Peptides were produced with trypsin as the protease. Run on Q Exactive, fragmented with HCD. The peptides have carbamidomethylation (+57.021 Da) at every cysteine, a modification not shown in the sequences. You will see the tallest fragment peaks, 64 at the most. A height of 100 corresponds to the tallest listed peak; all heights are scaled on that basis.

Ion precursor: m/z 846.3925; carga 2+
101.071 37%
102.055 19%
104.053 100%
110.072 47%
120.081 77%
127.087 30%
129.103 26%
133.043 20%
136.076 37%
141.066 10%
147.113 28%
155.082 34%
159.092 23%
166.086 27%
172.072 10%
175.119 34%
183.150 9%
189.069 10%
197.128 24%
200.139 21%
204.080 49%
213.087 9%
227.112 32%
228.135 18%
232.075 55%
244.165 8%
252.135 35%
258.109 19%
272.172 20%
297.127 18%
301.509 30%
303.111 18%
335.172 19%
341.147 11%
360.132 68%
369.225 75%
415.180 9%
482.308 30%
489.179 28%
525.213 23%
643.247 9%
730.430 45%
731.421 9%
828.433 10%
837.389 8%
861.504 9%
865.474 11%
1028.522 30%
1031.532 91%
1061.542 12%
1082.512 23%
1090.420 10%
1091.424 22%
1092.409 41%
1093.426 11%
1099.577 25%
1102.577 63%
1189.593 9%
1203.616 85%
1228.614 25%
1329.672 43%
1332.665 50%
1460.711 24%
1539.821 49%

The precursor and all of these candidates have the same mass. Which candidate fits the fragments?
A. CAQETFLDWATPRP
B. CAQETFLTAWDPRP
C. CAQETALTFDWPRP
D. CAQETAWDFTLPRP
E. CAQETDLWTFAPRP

Candidate D.

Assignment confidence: 0.99
Marked peaks: 101.071 -> imm(Q) | 102.055 -> imm(E) | 120.081 -> imm(F) | 133.043 -> a1+ | 159.092 -> imm(W) | 204.080 -> a2+ | 232.075 -> b2+ | 258.109 -> internal QE | 272.172 -> y2+ | 360.132 -> b3+ | 369.225 -> y3+ | 482.308 -> y4+ | 489.179 -> b4+ | 643.247 -> b6-H2O+ | 730.430 -> y6+ | 828.433 -> y7-NH3+ | 837.389 -> precursor-H2O++ | 1031.532 -> y8+ | 1091.424 -> b9-H2O+ | 1092.409 -> b9-NH3+ | 1102.577 -> y9+ | 1203.616 -> y10+ | 1332.665 -> y11+ | 1460.711 -> y12+